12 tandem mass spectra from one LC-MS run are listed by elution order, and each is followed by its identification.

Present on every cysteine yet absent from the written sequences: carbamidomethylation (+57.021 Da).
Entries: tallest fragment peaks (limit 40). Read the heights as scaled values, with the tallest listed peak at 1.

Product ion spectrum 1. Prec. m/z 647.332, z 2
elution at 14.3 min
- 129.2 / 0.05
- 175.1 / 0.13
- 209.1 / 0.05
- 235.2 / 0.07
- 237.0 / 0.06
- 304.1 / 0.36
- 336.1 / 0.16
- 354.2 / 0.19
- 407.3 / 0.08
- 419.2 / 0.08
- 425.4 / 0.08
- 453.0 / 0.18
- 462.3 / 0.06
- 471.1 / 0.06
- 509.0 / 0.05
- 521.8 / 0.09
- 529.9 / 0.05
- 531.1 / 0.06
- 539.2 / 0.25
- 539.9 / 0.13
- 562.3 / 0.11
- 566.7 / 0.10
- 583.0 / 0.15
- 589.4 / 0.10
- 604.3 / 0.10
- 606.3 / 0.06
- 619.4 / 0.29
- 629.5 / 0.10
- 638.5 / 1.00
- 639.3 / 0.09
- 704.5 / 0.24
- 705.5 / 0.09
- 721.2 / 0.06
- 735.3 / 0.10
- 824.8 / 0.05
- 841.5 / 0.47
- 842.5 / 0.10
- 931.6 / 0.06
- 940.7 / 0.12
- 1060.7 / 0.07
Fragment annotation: y1 +R 175.1; y5 589.4; y6 +D 704.5; y7 +H 841.5; y8 +V 940.7; y8(2+) 471.1; y10(2+) +SH 583.0; b3 +ESH 354.2; y9-NH3 1060.7; b3-H2O 336.1; a4 425.4; a5 562.3; p-H2O(2+) 638.5; p-NH3(2+) 639.3; y7 iso1 842.5
Assignment: ESHVHDVTITR
Match confidence: 0.99
Monoisotopic mass: 1292.6473 Da
Backbone bonds with an ion: 6 of 10
Protein's organism: Methylorubrum extorquens

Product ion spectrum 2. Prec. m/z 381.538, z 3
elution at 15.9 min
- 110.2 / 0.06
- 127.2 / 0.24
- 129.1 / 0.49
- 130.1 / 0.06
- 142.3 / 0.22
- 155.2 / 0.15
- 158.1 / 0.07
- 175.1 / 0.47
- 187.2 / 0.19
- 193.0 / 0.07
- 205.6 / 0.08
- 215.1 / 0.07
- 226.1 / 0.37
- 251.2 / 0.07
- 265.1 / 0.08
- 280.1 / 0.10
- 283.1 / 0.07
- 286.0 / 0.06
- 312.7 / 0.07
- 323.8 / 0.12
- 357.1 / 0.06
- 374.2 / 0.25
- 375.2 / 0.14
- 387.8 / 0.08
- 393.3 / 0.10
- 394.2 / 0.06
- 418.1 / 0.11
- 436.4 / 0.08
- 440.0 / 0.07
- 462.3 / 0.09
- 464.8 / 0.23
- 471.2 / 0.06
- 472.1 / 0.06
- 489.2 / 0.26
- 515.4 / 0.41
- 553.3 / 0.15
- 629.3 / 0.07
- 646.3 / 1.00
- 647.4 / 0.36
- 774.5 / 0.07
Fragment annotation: y1 +R 175.1; y3 +QD 418.1; y5 +PM 646.3; y5(2+) 323.8; y6 +K 774.5; y6(2+) 387.8; y7(2+) +P 436.4; y8(2+) +G 464.8; y9(2+) +T 515.4; b2 +IT 215.1; y1-NH3 158.1; y5-NH3 629.3; a2 187.2; y5 iso1 647.4
Assignment: ITGPKPMQDR
Match confidence: 0.99
Monoisotopic mass: 1141.5914 Da
Backbone bonds with an ion: 7 of 9

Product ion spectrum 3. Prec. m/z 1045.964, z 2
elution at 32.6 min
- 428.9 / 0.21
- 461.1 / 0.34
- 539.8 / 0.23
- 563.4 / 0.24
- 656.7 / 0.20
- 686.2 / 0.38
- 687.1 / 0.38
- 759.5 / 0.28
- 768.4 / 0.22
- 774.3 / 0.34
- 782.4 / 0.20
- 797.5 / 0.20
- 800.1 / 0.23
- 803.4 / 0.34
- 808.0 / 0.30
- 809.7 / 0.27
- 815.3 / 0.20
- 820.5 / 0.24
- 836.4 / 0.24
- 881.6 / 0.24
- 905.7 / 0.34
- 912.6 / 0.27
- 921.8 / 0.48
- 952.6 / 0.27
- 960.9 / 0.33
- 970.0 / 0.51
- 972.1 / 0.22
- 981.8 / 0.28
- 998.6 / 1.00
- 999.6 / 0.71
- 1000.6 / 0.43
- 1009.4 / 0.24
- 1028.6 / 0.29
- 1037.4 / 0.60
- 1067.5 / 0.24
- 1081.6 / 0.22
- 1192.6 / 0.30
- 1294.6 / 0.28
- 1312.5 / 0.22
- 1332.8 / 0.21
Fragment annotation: y7 881.6; y8 +A 952.6; y9 +E 1081.6; y11(2+) +TE 656.7; y14(2+) +EGT 800.1; y16(2+) +ED 921.8; y11-NH3 1294.6; b11-H2O or y10-H2O 1192.6; p-H2O(2+) 1037.4
Assignment: TFEDEGTTEEASQAEYRK
Match confidence: 0.90
Monoisotopic mass: 2089.9076 Da
Backbone bonds with an ion: 6 of 17
Protein's organism: Methylorubrum extorquens

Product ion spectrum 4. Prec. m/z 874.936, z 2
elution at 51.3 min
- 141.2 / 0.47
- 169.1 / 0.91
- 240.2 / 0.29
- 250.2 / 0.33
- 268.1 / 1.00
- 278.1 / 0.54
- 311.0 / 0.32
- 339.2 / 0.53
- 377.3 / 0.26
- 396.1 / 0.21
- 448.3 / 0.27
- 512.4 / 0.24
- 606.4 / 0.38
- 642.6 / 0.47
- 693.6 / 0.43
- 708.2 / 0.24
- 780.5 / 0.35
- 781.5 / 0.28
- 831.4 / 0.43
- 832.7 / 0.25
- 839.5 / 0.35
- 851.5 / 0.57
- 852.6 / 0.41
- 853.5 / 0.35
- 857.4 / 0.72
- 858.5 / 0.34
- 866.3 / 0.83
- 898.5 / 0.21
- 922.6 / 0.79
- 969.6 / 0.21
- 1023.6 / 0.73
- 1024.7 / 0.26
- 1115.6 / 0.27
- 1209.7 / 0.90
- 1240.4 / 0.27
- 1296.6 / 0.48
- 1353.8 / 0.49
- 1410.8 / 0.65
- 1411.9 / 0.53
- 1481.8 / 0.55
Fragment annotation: y2 +MK 278.1; y3 +V 377.3; y4 +A 448.3; y6 +GT 606.4; y7 +S 693.6; y8 +S 780.5; y9 +A 851.5; y10 +A 922.6; y11 +T 1023.6; y12 +W 1209.7; y13 +S 1296.6; y14 +G 1353.8; y15 +G 1410.8; y16 +A 1481.8; y18(2+) +PV 839.5; b2 +AP 169.1; b3 +V 268.1; b4 +A 339.2; b5 +G 396.1; b10 898.5; b11 +A 969.6; b3-H2O 250.2; b8-H2O 708.2; a2 141.2; a3 240.2; a13 1115.6; a7 or y11(2+) 512.4; p-H2O(2+) 866.3; y11 iso1 1024.7; y15 iso1 1411.9
Assignment: APVAGGSWTAASSGTAVMK
Match confidence: 0.99
Monoisotopic mass: 1747.8563 Da
Backbone bonds with an ion: 16 of 18

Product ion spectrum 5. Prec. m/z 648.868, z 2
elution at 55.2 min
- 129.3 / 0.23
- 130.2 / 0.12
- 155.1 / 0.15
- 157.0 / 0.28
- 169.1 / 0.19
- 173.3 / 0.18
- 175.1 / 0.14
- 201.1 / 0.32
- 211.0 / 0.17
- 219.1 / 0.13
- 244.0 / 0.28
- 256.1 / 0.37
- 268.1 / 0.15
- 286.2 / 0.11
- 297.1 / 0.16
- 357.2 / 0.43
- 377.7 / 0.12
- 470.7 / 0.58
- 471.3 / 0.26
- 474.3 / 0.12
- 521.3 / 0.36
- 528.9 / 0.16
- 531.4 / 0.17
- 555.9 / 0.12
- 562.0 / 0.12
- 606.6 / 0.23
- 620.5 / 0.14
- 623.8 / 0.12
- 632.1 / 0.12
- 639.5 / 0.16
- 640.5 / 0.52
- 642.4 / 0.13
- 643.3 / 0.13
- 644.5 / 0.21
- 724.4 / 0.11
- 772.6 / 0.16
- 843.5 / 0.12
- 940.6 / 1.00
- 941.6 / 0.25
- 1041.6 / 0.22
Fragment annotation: y1 +R 175.1; y4 +ENI 531.4; y5 +L 644.5; y6 +Q 772.6; y7 +A 843.5; y8 +P 940.6; y8(2+) 470.7; y9 +T 1041.6; y9(2+) 521.3; y11(2+) +VV 620.5; b2 +GV 157.0; b3 +V 256.1; b4 +T 357.2; a2 129.3; y8 iso1 941.6
Assignment: GVVTPAQLENIR
Match confidence: 0.99
Monoisotopic mass: 1295.7197 Da
Backbone bonds with an ion: 9 of 11

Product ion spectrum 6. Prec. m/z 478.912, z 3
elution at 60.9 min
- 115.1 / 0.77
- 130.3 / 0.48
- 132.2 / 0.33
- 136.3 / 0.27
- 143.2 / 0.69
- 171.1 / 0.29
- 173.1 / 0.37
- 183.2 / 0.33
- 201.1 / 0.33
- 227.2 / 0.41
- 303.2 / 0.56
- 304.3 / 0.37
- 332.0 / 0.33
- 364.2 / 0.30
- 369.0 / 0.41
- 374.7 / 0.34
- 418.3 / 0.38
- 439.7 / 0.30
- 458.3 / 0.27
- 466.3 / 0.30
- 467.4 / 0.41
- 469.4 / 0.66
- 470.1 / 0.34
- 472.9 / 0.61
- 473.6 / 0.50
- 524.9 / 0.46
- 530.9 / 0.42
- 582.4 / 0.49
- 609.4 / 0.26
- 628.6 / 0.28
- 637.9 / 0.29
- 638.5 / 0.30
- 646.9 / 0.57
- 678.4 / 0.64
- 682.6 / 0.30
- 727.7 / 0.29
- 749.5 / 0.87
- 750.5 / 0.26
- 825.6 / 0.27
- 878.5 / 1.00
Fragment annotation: y2 +RK 303.2; y3 +D 418.3; y5 +FL 678.4; y6 +A 749.5; y7 +E 878.5; y7(2+) 439.7; y9(2+) +GI 524.9; y10(2+) +D 582.4; y11(2+) +E 646.9; y12(2+) +A 682.6; b2 +AA 143.2; y11-H2O(2+) 637.9; a2 115.1; p-H2O(3+) 472.9; y6 iso1 750.5
Assignment: AAEDGIEAFLDRK
Match confidence: 0.99
Monoisotopic mass: 1433.7151 Da
Backbone bonds with an ion: 9 of 12
Protein's organism: Methylorubrum extorquens

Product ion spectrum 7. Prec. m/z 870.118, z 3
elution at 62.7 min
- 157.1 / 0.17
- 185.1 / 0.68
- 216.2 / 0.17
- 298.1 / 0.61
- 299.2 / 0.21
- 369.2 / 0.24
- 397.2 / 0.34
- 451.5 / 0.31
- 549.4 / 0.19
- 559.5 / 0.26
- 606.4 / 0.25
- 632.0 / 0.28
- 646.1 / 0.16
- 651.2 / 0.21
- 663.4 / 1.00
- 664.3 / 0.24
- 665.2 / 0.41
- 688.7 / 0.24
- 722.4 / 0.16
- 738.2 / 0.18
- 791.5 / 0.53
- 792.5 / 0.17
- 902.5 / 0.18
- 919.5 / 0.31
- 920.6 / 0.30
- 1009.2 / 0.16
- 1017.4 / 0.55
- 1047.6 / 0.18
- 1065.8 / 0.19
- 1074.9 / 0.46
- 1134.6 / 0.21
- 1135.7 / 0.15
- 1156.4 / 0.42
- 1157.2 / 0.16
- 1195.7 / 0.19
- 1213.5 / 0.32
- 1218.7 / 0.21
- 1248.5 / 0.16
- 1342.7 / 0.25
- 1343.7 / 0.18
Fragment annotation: y5 549.4; y6 +G 606.4; y7 +G 663.4; y8 +Q 791.5; y9 +Q 919.5; y10 +Q 1047.6; y11 +S 1134.6; y13(2+) +GV 646.1; y20(2+) 1017.4; y21(2+) +D 1074.9; y22(2+) +Y 1156.4; y24(2+) +AL 1248.5; b2 +LA 185.1; b3 +L 298.1; b13(2+) 688.7; b14(2+) +V 738.2; y9-NH3 902.5; a2 or y1-H2O 157.1; y7 iso1 664.3; y8 iso1 792.5; y11 iso1 1135.7
Assignment: LALYDTGDRLVTGVSQQQGGSSSLR
Match confidence: 0.99
Monoisotopic mass: 2607.3253 Da
Backbone bonds with an ion: 14 of 24

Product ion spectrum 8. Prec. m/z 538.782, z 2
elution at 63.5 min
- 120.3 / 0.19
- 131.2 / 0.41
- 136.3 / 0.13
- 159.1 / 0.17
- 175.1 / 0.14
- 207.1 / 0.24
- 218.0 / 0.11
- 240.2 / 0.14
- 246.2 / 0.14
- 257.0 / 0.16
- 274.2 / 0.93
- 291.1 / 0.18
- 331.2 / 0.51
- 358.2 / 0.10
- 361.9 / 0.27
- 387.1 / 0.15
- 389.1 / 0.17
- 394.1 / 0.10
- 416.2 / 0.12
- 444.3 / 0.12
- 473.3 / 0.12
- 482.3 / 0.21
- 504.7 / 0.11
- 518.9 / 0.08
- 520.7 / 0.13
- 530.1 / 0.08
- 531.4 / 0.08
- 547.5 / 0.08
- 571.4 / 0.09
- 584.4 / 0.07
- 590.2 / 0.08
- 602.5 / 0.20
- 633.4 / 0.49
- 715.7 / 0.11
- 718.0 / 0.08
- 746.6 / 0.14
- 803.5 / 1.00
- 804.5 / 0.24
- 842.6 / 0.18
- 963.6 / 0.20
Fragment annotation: y1 +R 175.1; y3 +DV 389.1; y5 +LM 633.4; y6 +L 746.6; y7 +G 803.5; y8 +C 963.6; y8(2+) 482.3; b3 +LCG 331.2; b4 +L 444.3; a2 246.2; y2 or b2 274.2; p-H2O(2+) 530.1; y7 iso1 804.5
Assignment: LCGLLMDVR
Match confidence: 0.99
Monoisotopic mass: 1075.5518 Da
Backbone bonds with an ion: 6 of 8
Protein's organism: Methylorubrum extorquens

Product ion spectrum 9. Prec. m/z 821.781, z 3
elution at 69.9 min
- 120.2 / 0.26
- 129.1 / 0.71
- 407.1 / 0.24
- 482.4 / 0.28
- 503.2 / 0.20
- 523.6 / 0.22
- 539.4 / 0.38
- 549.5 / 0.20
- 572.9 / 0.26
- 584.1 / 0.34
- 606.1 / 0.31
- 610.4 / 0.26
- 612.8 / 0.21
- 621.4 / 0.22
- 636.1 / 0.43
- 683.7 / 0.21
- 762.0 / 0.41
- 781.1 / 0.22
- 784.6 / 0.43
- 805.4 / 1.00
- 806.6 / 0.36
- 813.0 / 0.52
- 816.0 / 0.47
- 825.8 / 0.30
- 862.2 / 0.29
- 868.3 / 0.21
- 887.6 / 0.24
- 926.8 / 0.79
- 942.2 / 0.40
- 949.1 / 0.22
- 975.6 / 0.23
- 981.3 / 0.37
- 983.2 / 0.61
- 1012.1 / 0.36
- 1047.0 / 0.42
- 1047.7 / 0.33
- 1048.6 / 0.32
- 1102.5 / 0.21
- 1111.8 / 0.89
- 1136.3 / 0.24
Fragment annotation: y11(2+) 636.1; y14(2+) +PIE 805.4; y15(2+) +L 862.2; y16(2+) +E 926.8; y17(2+) +I 983.2; y19(2+) +AG 1047.0; y20(2+) +E 1111.8; b15(2+) 825.8; y20-H2O(2+) 1102.5; b5-NH3 482.4; b21-H2O(2+) 1136.3; p-H2O(3+) 816.0
Assignment: LKEAGIELPIEPEMVRPSAIDR
Match confidence: 0.90
Monoisotopic mass: 2462.3203 Da
Backbone bonds with an ion: 8 of 21

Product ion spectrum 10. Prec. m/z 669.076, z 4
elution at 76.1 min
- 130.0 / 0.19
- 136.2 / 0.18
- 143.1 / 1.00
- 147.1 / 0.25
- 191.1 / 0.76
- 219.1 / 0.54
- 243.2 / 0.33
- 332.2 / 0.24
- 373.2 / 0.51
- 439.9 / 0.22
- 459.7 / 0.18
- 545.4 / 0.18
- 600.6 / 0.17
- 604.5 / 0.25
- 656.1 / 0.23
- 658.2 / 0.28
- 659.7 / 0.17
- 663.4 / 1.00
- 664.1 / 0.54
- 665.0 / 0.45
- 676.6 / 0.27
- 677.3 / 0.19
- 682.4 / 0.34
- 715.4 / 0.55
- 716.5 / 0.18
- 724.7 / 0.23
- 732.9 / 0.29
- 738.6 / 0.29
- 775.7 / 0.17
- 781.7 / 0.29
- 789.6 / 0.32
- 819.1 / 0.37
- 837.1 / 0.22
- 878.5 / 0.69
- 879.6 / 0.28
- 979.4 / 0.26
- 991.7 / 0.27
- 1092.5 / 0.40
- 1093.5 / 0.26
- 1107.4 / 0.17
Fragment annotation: y1 +K 147.1; y2(2+) +H 143.1; y5 +GFG 545.4; y7 +GL 715.4; y8 +Y 878.5; y8(2+) 439.9; y9 +L 991.7; y12(2+) +PFQ 682.4; y20(2+) 1107.4; y20(3+) 738.6; y21(3+) +E 781.7; y22(3+) +I 819.1; b2 +SM 219.1; b3 +I 332.2; b12(2+) 656.1; y1-NH3 130.0; b8-NH3 979.4; a2 191.1; Imm-Y 136.2; y7 iso1 716.5; y8 iso1 879.6
Assignment: SMIESYERGEGAPFQLYGLGFGHK
Match confidence: 0.99
Monoisotopic mass: 2672.2693 Da
Backbone bonds with an ion: 10 of 23
Protein's organism: Methylorubrum extorquens

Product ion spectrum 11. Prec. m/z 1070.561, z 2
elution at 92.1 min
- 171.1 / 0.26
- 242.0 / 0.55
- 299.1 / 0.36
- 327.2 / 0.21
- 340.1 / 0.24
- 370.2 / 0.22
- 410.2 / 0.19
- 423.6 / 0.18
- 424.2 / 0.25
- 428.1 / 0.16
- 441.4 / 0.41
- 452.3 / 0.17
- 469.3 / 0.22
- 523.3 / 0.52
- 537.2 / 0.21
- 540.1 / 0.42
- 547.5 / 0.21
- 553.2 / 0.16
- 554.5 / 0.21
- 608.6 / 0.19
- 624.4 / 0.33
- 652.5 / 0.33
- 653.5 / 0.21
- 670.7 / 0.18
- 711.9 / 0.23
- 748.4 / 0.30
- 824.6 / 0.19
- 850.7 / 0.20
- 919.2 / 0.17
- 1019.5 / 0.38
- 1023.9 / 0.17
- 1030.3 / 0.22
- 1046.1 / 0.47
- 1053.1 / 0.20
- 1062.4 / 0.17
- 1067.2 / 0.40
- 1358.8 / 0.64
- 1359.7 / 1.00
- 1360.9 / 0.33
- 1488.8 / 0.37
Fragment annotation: y6 748.4; y9 +SAL 1019.5; y12 +PEI 1358.8; b2 +VA 171.1; b3 +A 242.0; b5 +IN 469.3; b6 +A 540.1; b5-NH3 452.3; b6-NH3 523.3; a4 327.2; a5 441.4; p-NH3(2+) 1062.4
Assignment: VAAINALEPEISALSDEELR
Match confidence: 0.90
Monoisotopic mass: 2139.1059 Da
Backbone bonds with an ion: 7 of 19
Protein's organism: Methylorubrum extorquens

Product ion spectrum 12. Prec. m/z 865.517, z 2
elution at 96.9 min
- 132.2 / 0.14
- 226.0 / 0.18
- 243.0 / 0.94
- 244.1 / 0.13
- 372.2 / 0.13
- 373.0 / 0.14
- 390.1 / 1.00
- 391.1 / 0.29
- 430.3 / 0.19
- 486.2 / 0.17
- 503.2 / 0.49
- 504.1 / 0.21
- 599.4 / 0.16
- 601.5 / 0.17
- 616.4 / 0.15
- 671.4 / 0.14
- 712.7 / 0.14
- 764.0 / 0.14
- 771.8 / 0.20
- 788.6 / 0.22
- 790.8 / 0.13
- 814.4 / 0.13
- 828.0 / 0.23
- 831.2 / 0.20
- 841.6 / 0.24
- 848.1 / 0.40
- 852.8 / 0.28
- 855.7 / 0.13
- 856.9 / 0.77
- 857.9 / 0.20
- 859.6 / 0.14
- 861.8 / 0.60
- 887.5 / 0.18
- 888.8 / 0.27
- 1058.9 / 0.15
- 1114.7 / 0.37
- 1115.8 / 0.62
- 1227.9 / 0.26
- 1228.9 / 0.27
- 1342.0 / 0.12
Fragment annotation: y4 430.3; y8 788.6; y9 +V 887.5; y12 +GGL 1114.7; y13 +I 1227.9; y14(2+) +L 671.4; b2 +NQ 243.0; b3 +F 390.1; b4 +L 503.2; b5 +I 616.4; b2-NH3 226.0; b3-H2O 372.2; b3-NH3 373.0; b4-NH3 486.2; b5-NH3 599.4; p-H2O(2+) 856.9; b3 iso1 391.1; b4 iso1 504.1
Assignment: NQFLIGGLVSTGIVALK
Match confidence: 0.90
Monoisotopic mass: 1729.0138 Da
Backbone bonds with an ion: 7 of 16

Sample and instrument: The sample material stems from Methylorubrum extorquens PA1. Conditions of this sample: strain: PA1; material: bacterial cells; setting: in planta (Arabidopsis thaliana phyllosphere). Digestion of the proteins employed trypsin. Spectra were recorded on Orbitrap Fusion using HCD fragmentation. Fragment masses are of low resolution, good to about 0.5 m/z.